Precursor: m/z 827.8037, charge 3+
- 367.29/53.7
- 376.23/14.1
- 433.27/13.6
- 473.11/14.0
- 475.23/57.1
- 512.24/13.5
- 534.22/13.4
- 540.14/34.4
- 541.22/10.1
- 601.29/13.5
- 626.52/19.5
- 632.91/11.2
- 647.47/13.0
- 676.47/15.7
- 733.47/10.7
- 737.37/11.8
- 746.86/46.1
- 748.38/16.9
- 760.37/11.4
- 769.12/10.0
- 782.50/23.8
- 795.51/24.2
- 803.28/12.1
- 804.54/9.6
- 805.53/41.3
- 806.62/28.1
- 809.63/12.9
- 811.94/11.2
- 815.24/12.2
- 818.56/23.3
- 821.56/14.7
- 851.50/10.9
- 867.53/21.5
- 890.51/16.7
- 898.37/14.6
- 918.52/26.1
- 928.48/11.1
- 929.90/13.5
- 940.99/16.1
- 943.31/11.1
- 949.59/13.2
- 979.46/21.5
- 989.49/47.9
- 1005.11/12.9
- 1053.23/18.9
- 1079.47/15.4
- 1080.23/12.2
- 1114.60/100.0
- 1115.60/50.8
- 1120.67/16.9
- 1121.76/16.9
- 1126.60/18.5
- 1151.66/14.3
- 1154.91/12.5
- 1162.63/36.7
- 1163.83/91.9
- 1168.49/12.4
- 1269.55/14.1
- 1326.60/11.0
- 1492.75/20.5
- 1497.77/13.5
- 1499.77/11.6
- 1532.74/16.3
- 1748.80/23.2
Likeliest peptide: (tmt)-GNSIFGLAPMLSDTDK(tmt)K(tmt) [99%]
PTMs: a TMT 6/10/11-plex tag on the N-terminus, a TMT 6/10/11-plex tag on K16 and a TMT 6/10/11-plex tag on K17; Elemental formula: C102[13C]12H188N23[15N]3O32S; Backbone bonds with an ion: 10 of 16; Protein match: Alkaline phosphatase, tissue-nonspecific isozyme (ALPL, P05186); Taxon: Homo sapiens; Observed mass: 2480.389 Da; Order taken from the database: G1-I4, P9-M10, S12-D13, T14-D15
Ion assignments: y2++ at 367.29, y1 at 376.23, y4++ at 475.23, b4 at 601.29, y7++ at 632.91, y2 at 733.47, y9++ at 746.86, b5 at 748.38, y10++ at 782.50, b6 at 805.53, y12++ at 867.53, a7 at 890.51, b7 at 918.52, y13++ at 940.99, y4 at 949.59, b8 at 989.49, y6 at 1151.66, y9 at 1492.75, b13 at 1532.74, b15 at 1748.80

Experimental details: Organism: Homo sapiens. The protease used was trypsin. The peptide ions were fragmented by CID; the mass spectrometer was Orbitrap Fusion. Fragment m/z values are accurate only to about 0.5.